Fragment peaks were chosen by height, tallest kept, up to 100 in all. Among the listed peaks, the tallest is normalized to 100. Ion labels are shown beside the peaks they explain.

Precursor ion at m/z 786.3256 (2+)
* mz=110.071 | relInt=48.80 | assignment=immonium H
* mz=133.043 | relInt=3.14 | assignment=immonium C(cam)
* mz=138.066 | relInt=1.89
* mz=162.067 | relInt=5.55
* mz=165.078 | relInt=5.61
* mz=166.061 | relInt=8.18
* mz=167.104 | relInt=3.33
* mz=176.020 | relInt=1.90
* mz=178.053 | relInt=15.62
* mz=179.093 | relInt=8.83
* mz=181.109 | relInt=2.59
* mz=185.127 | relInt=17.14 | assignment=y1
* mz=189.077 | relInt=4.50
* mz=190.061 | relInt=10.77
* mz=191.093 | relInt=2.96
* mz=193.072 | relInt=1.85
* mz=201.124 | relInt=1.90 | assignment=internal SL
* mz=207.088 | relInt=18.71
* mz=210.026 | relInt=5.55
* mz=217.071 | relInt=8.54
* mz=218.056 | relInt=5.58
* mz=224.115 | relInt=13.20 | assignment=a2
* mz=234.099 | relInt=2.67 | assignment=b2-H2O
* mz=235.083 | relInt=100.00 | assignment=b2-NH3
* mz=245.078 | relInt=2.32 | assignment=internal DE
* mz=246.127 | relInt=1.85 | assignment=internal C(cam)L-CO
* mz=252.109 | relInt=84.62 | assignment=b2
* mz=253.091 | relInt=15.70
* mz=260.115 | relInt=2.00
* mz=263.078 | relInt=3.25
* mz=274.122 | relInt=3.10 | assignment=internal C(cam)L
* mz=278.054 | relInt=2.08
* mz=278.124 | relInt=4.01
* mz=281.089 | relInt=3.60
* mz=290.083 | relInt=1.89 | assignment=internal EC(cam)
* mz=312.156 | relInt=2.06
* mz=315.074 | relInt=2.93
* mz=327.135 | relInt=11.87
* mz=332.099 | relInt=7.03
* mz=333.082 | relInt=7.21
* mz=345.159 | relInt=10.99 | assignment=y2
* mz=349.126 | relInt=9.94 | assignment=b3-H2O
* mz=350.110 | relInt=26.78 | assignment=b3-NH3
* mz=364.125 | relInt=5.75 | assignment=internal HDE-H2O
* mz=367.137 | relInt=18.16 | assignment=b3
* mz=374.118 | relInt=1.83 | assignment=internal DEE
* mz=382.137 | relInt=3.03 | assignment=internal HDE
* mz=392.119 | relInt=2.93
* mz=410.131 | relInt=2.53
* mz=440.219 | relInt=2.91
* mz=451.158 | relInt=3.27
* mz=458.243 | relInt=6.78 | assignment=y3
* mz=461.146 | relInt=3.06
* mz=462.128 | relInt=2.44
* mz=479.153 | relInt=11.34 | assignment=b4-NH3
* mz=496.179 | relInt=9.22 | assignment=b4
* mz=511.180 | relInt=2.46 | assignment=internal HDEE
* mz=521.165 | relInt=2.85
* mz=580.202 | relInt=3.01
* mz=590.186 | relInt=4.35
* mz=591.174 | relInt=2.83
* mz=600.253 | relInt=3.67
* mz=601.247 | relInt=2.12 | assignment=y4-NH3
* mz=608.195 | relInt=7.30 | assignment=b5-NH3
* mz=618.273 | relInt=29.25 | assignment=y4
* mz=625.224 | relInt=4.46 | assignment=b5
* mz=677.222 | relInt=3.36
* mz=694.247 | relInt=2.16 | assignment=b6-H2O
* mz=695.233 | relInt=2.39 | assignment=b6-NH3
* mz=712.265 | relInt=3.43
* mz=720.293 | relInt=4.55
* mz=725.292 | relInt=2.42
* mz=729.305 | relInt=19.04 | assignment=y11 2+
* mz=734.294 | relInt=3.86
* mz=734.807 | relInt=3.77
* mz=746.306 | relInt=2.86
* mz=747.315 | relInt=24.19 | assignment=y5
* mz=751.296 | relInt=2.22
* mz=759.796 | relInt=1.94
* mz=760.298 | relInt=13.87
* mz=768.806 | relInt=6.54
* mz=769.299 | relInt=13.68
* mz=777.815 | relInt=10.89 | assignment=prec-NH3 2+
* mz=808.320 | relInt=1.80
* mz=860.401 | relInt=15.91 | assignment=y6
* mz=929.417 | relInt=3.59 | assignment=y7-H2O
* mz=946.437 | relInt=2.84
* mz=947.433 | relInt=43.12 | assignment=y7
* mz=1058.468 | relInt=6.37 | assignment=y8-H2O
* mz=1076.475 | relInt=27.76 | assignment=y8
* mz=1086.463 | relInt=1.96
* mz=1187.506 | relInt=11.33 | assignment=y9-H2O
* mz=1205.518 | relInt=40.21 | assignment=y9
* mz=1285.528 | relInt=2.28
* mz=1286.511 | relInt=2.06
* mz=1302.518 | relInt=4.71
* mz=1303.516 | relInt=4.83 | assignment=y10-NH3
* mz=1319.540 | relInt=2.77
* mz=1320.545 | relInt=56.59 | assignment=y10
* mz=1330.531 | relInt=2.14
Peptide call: NHDEESLEC(cam)LC(cam)R(+10)
Assignment confidence: 99%
Molecular formula: C54[13C]6H96N16[15N]4O25S2
Cleavages seen: 11 of 11
Neutral mass: 1570.637 Da
Residues whose order the peaks leave open: none

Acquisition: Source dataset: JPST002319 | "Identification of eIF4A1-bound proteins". Sample origin: Homo sapiens. The sample: strain: HEK293; material: cells; extract: streptavidin pulldown; silac mix: light naive cells vs heavy SBP-tagged eIF4A1-expressing cells. Digestion was done with trypsin. Spectra were acquired on Q Exactive.